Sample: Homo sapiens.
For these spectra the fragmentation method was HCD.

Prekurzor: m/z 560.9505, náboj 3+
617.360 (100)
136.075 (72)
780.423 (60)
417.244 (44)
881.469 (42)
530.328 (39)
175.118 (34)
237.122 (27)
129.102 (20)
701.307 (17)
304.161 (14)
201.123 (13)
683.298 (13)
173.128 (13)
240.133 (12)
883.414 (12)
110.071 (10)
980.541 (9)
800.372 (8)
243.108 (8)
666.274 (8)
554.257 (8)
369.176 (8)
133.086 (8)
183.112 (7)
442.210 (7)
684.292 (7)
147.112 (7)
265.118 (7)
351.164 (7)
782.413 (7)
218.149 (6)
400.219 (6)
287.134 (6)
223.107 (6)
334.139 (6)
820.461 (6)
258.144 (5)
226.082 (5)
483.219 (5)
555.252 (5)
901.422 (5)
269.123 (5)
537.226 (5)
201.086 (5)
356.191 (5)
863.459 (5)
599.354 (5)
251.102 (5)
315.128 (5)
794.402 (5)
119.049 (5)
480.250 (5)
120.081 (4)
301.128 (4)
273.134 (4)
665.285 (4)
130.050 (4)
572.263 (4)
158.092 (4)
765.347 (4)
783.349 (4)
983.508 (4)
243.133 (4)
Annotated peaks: y5 617.360, immonium Y 136.075, y6 780.423, y3 417.244, y7 881.469, y4 530.328, y1 175.118, int TY-CO 237.122, b6 701.307, y2 304.161, int VT 201.123, b6-H2O 683.298, int VT-CO 173.128, b2-H2O 240.133, b8-H2O 883.414, y8 980.541, b7 800.372, b5-H2O 554.257, b3-H2O 369.176, int VT-H2O 183.112, b8-H2O 2+ 442.210, int TY 265.118, y3-NH3 400.219, y2-NH3 287.134, int YS-CO 223.107, b2 258.144, b4-H2O 483.219, b8 901.422, int AE 201.086, y7-H2O 863.459, y5-H2O 599.354, int YS 251.102, int ENA 315.128, b5 572.263, y1-NH3 158.092, b7-NH3 783.349, int LE 243.133
Candidate: EKENAEVTYSLLER
Reliability: near certain
Runners-up: none
Modified residues: none | Chemical formula: C72H117N19O27 | Calculated mass: 1679.8366 Da | Precursor error: -4.1 ppm | Cleavages seen: 10 of 13 | Neutral mass: 1679.830 Da